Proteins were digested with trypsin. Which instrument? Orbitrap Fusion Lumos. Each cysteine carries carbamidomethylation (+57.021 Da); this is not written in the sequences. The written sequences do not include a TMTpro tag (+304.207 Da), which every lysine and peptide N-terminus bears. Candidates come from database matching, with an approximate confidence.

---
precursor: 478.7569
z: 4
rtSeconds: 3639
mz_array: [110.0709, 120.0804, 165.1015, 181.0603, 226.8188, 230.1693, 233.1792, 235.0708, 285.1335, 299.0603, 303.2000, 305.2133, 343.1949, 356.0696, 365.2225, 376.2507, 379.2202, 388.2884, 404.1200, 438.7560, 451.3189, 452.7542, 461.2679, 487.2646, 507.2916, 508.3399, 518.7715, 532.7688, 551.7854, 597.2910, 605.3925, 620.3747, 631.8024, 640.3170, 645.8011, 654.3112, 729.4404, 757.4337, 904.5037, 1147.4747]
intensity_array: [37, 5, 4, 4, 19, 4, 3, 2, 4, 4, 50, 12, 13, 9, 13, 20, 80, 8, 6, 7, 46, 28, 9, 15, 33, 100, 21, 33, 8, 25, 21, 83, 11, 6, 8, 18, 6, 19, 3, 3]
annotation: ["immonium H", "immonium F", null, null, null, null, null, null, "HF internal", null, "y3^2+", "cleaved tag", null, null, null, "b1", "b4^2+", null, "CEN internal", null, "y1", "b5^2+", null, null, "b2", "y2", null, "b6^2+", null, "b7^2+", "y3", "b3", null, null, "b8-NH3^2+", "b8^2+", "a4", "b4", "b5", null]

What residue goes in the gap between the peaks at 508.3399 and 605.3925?
The gap equals 97.0526 and corresponds to proline (P), which has a residue mass of 97.0528.

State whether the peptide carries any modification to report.
The answer is no.

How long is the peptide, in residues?
11 residues.

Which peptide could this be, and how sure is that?
AMLHFCENPGK [99%]

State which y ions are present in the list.
y1, y2 and y3.

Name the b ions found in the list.
b1, b2, b3, b4, b5, b6, b7 and b8.

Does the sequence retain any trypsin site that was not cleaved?
There are none.

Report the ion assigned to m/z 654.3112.
The annotation at m/z 654.3112 is b8^2+, which stands for the first 8 residues (AMLHFCEN), charge 2+.